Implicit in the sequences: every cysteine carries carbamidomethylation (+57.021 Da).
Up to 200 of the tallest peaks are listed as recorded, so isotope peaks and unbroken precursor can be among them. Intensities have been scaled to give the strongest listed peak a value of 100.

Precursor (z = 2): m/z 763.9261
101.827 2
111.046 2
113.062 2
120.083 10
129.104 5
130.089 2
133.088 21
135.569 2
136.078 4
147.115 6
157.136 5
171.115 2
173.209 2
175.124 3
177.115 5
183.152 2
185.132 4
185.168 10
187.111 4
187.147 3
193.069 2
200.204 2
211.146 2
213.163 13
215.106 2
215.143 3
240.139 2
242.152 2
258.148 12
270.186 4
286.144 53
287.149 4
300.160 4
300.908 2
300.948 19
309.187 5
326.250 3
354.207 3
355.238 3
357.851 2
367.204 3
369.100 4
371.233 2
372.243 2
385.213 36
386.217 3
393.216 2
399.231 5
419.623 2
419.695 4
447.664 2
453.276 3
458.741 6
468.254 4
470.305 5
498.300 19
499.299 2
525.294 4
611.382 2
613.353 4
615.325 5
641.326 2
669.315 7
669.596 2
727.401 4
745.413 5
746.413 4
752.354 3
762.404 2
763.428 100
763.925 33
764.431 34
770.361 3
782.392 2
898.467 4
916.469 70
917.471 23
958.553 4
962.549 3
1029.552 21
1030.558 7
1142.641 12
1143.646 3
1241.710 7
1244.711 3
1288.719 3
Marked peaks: immonium F (120.08); y1-H2O (129.10); y1-NH3 (130.09); immonium Y (136.08); y1 (147.12); int GI (171.12); int IP-CO (183.15); int IV-CO (185.17); int IP (211.15); int IV (213.16); a3 (258.15); int GIV (270.19); b3 (286.14); b3+i (287.15); int IVI (326.25); b4-H2O (367.20); b4 (385.21); b4+i (386.22); y3-H2O (393.22); y8^2 (458.74); y4 (468.25); a5 (470.31); b5 (498.30); b6 (611.38); y5 (615.33); int PGFFGY (669.32); p^2 (763.93); p^2+i (764.43); y8-H2O (898.47); y8 (916.47); y8+i (917.47); y9 (1029.55); y9+i (1030.56); y10 (1142.64); y10+i (1143.65); y11 (1241.71)
Possible identities:
#1 DGIVIIPGFFGYTK - very high
Mods: none
Formula: C75H111N15O19
Precursor error: +12.8 ppm
Intensity explained: 61%
Bonds covered: 7 of 13
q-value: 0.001
Protein: Aspartokinase (RAK27_01810, A0AAW9JV98)
Location: 174-187
Taxon: Carnobacterium maltaromaticum
Observed mass: 1525.838 Da

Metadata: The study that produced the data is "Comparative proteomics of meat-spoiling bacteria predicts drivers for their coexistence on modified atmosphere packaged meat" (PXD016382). Sample conditions: material: bacterial cells; medium: meat simulation medium; time: exponential growth phase. enzyme=trypsin. Instrument and fragmentation method: Q Exactive HF-X, HCD.